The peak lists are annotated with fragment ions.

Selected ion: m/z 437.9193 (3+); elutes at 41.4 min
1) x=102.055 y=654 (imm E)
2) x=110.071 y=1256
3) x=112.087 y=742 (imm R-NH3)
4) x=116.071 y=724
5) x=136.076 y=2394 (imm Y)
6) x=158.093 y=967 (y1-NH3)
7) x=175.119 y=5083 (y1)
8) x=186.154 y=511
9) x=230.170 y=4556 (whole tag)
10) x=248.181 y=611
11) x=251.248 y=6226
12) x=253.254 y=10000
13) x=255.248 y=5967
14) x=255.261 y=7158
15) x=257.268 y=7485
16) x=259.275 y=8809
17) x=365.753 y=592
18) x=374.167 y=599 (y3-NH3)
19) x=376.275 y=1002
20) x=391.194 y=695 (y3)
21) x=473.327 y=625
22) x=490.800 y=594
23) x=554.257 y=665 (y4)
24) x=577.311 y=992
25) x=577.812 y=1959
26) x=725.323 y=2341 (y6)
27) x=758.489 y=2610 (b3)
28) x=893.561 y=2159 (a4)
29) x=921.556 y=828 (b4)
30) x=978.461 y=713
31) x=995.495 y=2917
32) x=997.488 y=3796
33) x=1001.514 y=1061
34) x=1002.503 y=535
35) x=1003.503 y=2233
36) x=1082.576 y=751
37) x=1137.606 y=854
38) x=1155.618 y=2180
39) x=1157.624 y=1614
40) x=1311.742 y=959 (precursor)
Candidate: [+229.1629]-K[+229.1629]GNYSER [98%]
Formula: C51[13C]8H96N14[15N]2O17
Mass error: +0.9 ppm
Bond coverage: 4 of 6
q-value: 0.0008
Stretches of unproven order: G2-N3, S5-E6

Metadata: Sampled organism(s): Mytilus galloprovincialis. Sample details: material: oocytes; multiplexed conditions: seawater control, DMSO 1.5 M, ethylene glycol 1.5 M, each cryoprotectant with flash freezing or monitored slow freezing; fraction: 4. Proteolytic enzyme: trypsin. MS instrument: LTQ Orbitrap Elite.